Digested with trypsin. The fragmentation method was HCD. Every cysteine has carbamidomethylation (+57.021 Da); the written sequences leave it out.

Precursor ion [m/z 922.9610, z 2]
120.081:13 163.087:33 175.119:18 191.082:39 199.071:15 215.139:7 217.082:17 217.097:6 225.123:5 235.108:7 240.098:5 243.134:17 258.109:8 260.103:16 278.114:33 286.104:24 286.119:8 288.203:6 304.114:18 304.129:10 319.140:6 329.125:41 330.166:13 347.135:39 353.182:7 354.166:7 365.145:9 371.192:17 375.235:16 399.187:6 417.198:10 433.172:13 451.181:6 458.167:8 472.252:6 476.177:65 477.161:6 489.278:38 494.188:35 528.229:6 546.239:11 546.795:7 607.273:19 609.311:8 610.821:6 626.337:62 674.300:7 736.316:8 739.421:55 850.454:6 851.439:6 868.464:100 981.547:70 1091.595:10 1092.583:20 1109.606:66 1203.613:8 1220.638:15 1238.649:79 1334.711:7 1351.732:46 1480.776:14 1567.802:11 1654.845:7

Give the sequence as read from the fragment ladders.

The precursor is at m/z 922.9610, its charge is 2+, and its neutral mass is 1843.907 Da.

Reading from the C-terminal end, the y series starts at water plus a proton (19.018):
y1 175.119: +156.101 = R
y2 288.203: +113.084 = L/I
y3 375.235: +87.032 = S
y4 489.278: +114.043 = N
y5 626.337: +137.059 = H
y6 739.421: +113.084 = L/I
y7 868.464: +129.043 = E
y8 981.547: +113.083 = L/I
y9 1109.606: +128.059 = Q
y10 1238.649: +129.043 = E
y11 1351.732: +113.083 = L/I
y12 1480.776: +129.044 = E
y13 1567.802: +87.026 = S
y14 1654.845: +87.043 = S
Subtract the last y ion from the whole peptide (MH+): 190.07 = F with the terminal +43.01

b ladder as read from the N-terminus, with a proton (1.007) as the base:
b1 191.082: +190.075 = F with the terminal +43.01
b2 278.114: +87.032 = S
b3 365.145: +87.031 = S
b4 494.188: +129.043 = E
b5 607.273: +113.085 = L/I
b6 736.316: +129.043 = E

Sequence matched: (+43.01)-FSSELEQIELHNSIR (theoretical mass 1843.906 Da). These steps cannot tell L from I.

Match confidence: 0.99
Matched peaks: 175.119 -> y1; 288.203 -> y2; 375.235 -> y3; 489.278 -> y4; 626.337 -> y5; 739.421 -> y6; 868.464 -> y7; 981.547 -> y8; 1109.606 -> y9; 1238.649 -> y10; 1351.732 -> y11; 1480.776 -> y12; 1567.802 -> y13; 1654.845 -> y14; 191.082 -> b1; 278.114 -> b2; 365.145 -> b3; 494.188 -> b4; 607.273 -> b5; 736.316 -> b6; 472.252 -> y4-NH3; 609.311 -> y5-NH3; 850.454 -> y7-H2O; 851.439 -> y7-NH3; 1091.595 -> y9-H2O; 1092.583 -> y9-NH3; 546.795 -> y9-NH3++; 1220.638 -> y10-H2O; 610.821 -> y10-H2O++; 1334.711 -> y11-NH3; 260.103 -> b2-H2O; 347.135 -> b3-H2O; 476.177 -> b4-H2O; 163.087 -> a1; 199.071 -> internal SE-H2O; 215.139 -> internal EL-CO; 217.082 -> internal SE; 225.123 -> internal EL-H2O; 240.098 -> internal EQ-H2O; 243.134 -> internal EL; 258.109 -> internal EQ; 286.104 -> internal SSE-H2O; 304.114 -> internal SSE; 330.166 -> internal SEL; 353.182 -> internal LEQ-H2O; 371.192 -> internal LEQ; 417.198 -> internal SSEL; 120.081 -> immonium F